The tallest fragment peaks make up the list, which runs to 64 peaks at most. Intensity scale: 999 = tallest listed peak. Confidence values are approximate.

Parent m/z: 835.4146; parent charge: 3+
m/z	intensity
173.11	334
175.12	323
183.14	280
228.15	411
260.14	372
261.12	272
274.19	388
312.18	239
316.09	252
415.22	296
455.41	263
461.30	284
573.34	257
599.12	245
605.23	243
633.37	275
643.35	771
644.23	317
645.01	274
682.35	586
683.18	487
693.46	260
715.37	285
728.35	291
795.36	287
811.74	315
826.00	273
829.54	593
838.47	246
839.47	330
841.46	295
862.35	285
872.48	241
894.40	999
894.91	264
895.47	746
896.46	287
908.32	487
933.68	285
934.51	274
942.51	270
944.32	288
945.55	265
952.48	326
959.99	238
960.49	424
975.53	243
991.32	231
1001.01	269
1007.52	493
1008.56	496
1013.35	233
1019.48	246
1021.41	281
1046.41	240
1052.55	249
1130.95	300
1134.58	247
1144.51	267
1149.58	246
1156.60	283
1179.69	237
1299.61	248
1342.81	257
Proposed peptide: NLGHMEILDSGASGAVNFVMGLSGK
Conf.: fairly high, 90%
Formula: C107H174N30O35S2 | Theoretical neutral mass: 2503.2199 Da | Explained intensity: 18% | Bond coverage: 7 of 24 | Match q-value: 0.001 | Taxon: Nitrosopumilus maritimus
Assigned peaks:
173.11	334	none
175.12	323	none
183.14	280	none
228.15	411	b2
260.14	372	none
261.12	272	none
274.19	388	none
312.18	239	none
316.09	252	none
415.22	296	none
455.41	263	none
461.30	284	y5
573.34	257	none
599.12	245	none
605.23	243	none
633.37	275	none
643.35	771	none
644.23	317	none
645.01	274	none
682.35	586	b6
683.18	487	none
693.46	260	none
715.37	285	none
728.35	291	none
795.36	287	b7
811.74	315	none
826.00	273	none
829.54	593	parent-H2O+++
838.47	246	y8
839.47	330	none
841.46	295	none
862.35	285	none
872.48	241	none
894.40	999	none
894.91	264	none
895.47	746	none
896.46	287	none
908.32	487	b8
933.68	285	none
934.51	274	none
942.51	270	none
944.32	288	none
945.55	265	none
952.48	326	y9
959.99	238	none
960.49	424	none
975.53	243	none
991.32	231	none
1001.01	269	none
1007.52	493	none
1008.56	496	none
1013.35	233	none
1019.48	246	none
1021.41	281	none
1046.41	240	none
1052.55	249	none
1130.95	300	none
1134.58	247	none
1144.51	267	none
1149.58	246	b11-H2O
1156.60	283	none
1179.69	237	y12 or b24++
1299.61	248	none
1342.81	257	none

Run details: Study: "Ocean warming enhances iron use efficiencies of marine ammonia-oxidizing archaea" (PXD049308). The sample was taken from Nitrosopumilus maritimus SCM1. Sample conditions: strain: SCM1; material: whole cells; medium: trace metal clean medium with 1 mM ammonia. Digestion protease: trypsin. For these measurements the instrument was Orbitrap Fusion. Expect fragment mass errors of up to 0.5 m/z.